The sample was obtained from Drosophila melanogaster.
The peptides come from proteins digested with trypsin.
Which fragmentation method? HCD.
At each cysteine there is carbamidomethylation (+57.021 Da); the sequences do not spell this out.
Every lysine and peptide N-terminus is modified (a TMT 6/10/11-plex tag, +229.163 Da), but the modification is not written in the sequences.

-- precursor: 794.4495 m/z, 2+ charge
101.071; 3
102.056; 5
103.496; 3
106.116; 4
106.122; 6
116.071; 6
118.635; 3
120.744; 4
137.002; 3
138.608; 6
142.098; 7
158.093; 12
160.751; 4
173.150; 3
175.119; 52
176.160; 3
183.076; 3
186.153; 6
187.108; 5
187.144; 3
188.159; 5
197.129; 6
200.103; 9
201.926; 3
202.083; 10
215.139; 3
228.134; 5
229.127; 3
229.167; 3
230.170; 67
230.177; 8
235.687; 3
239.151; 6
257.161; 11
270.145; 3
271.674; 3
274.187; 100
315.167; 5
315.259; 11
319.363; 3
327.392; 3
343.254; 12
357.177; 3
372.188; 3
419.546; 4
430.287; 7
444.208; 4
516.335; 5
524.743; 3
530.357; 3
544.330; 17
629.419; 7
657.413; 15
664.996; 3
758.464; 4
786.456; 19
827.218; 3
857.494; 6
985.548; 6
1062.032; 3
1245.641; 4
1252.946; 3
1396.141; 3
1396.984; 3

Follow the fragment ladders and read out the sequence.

For precursor m/z 794.4495 and charge 2+: neutral mass 1586.884 Da.

y ions in order from the C-terminus, measured from water plus a proton (19.018):
y1 175.119: +156.101 = R
y2 274.187: +99.068 = V
y? 1245.641: +971.454 = a gap, left open
Remainder from the last y ion to MH+: 342.25 = L/I with the terminal +229.16

b fragments, read from the N-terminus, starting with one proton (1.007):
b1 343.254: +342.247 = L/I with the terminal +229.16
b2 430.287: +87.033 = S
b3 544.330: +114.043 = N
b4 657.413: +113.083 = L/I
b5 786.456: +129.043 = E
b6 857.494: +71.038 = A
b7 985.548: +128.054 = Q

Across the two ladders, b 985.548 to the complement of y 274.187: 329.16 = a gap, left open

The steps fix LSNLEAQ[gap 329.16]VR, where a mass stands for residues that they leave open. Leu and Ile weigh the same, so both are written L.

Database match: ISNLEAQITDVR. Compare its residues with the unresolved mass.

ITD weighs 329.159, for the gap of 329.16.
Calculated mass 1586.883 Da; observed 1586.884 Da.

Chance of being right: 0.99
Assigned peaks: y1 = 175.119, y2 = 274.187, y11 = 1245.641, b1 = 343.254, b2 = 430.287, b3 = 544.330, b4 = 657.413, b5 = 786.456, b6 = 857.494, b7 = 985.548, y1-NH3 = 158.093, y2-NH3 = 257.161, y3-NH3 = 372.188, a1 = 315.259, a3 = 516.335, a4 = 629.419, a5 = 758.464, internal-IT-CO = 187.144, internal-IT-H2O = 197.129, internal-AQ = 200.103, internal-SN = 202.083, internal-IT = 215.139, internal-NL = 228.134, internal-SNL = 315.167, internal-NLE = 357.177, internal-SNLE = 444.208, imm. Q = 101.071, imm. E = 102.056, whole tag = 230.170